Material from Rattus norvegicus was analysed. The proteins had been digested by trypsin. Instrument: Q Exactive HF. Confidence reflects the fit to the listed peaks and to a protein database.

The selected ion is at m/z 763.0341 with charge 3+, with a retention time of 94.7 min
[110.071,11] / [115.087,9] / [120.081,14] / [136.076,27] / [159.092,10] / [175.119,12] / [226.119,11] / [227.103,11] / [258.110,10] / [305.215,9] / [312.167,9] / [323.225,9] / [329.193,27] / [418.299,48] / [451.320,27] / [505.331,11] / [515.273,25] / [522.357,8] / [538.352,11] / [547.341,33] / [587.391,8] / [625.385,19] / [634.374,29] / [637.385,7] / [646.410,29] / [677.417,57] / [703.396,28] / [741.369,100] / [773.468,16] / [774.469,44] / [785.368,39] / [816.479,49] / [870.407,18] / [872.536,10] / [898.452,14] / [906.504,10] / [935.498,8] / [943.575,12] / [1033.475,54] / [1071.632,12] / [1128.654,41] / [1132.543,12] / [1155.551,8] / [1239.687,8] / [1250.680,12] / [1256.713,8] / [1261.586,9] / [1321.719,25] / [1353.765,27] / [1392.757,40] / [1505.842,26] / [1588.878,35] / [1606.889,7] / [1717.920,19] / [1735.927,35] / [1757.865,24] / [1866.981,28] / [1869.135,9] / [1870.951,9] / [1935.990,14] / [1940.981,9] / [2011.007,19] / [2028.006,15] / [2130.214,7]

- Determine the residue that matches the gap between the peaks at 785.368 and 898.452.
  Between the peaks lies a gap of 113.084, matching leucine or isoleucine (L/I), for which the residue mass is 113.084.

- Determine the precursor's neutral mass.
  Multiplying (m/z − 1.00728) by 3 gives a neutral mass of 2286.080 Da.

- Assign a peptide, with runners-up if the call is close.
  1) [+304.2071]-LSEC[+47.9847]LQEVYEPEWPGR (confidence 90%)

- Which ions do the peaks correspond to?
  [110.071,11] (?) / [115.087,9] (?) / [120.081,14] (?) / [136.076,27] (imm(Y)) / [159.092,10] (imm(W)) / [175.119,12] (y1) / [226.119,11] (?) / [227.103,11] (?) / [258.110,10] (?) / [305.215,9] (cleaved tag) / [312.167,9] (y3-NH3) / [323.225,9] (?) / [329.193,27] (y3) / [418.299,48] (b1) / [451.320,27] (?) / [505.331,11] (b2) / [515.273,25] (y4) / [522.357,8] (?) / [538.352,11] (?) / [547.341,33] (?) / [587.391,8] (?) / [625.385,19] (?) / [634.374,29] (b3) / [637.385,7] (?) / [646.410,29] (?) / [677.417,57] (?) / [703.396,28] (?) / [741.369,100] (y6) / [773.468,16] (?) / [774.469,44] (?) / [785.368,39] (b4) / [816.479,49] (?) / [870.407,18] (y7) / [872.536,10] (?) / [898.452,14] (b5) / [906.504,10] (?) / [935.498,8] (?) / [943.575,12] (?) / [1033.475,54] (y8) / [1071.632,12] (?) / [1128.654,41] (?) / [1132.543,12] (y9) / [1155.551,8] (b7) / [1239.687,8] (?) / [1250.680,12] (?) / [1256.713,8] (?) / [1261.586,9] (y10) / [1321.719,25] (?) / [1353.765,27] (?) / [1392.757,40] (?) / [1505.842,26] (?) / [1588.878,35] (?) / [1606.889,7] (?) / [1717.920,19] (?) / [1735.927,35] (?) / [1757.865,24] (?) / [1866.981,28] (?) / [1869.135,9] (?) / [1870.951,9] (?) / [1935.990,14] (?) / [1940.981,9] (?) / [2011.007,19] (?) / [2028.006,15] (?) / [2130.214,7] (?)

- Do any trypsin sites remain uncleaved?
  It has none.